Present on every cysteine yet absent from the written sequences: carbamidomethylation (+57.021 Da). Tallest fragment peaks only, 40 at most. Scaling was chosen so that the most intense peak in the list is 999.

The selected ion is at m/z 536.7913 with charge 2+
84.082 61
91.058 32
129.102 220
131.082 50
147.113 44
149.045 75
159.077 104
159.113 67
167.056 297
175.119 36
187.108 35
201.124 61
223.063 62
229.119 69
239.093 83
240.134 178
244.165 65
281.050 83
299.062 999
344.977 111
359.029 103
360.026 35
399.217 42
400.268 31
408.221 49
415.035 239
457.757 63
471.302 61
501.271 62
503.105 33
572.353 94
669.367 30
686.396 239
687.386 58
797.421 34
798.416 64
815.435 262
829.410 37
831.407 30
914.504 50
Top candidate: ASVENTARPK (99%)
PTMs: none
Mass error: +0.7 ppm
Backbone bonds with an ion: 9 of 9
Observed mass: 1071.568 Da
Annotated peaks:
84.082 61 imm. K-NH3
91.058 32 unassigned
129.102 220 y1-H2O
131.082 50 a2
147.113 44 y1
149.045 75 unassigned
159.077 104 b2
159.113 67 unassigned
167.056 297 unassigned
175.119 36 unassigned
187.108 35 unassigned
201.124 61 unassigned
223.063 62 unassigned
229.119 69 unassigned
239.093 83 unassigned
240.134 178 b3-H2O
244.165 65 y2
281.050 83 unassigned
299.062 999 unassigned
344.977 111 unassigned
359.029 103 unassigned
360.026 35 unassigned
399.217 42 y7-H2O²⁺
400.268 31 y3
408.221 49 y7²⁺
415.035 239 unassigned
457.757 63 y8²⁺
471.302 61 y4
501.271 62 y9²⁺
503.105 33 unassigned
572.353 94 y5
669.367 30 y6-NH3
686.396 239 y6
687.386 58 unassigned
797.421 34 y7-H2O
798.416 64 y7-NH3
815.435 262 y7
829.410 37 b8
831.407 30 unassigned
914.504 50 y8

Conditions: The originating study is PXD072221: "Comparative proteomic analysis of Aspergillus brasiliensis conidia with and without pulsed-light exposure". The material is from Aspergillus brasiliensis CBS 101740. The sample: strain: CBS 101740; material: conidia; treatment: untreated control; dose: 0 J/cm2. The digesting enzyme was trypsin. Data acquired on Q Exactive HF.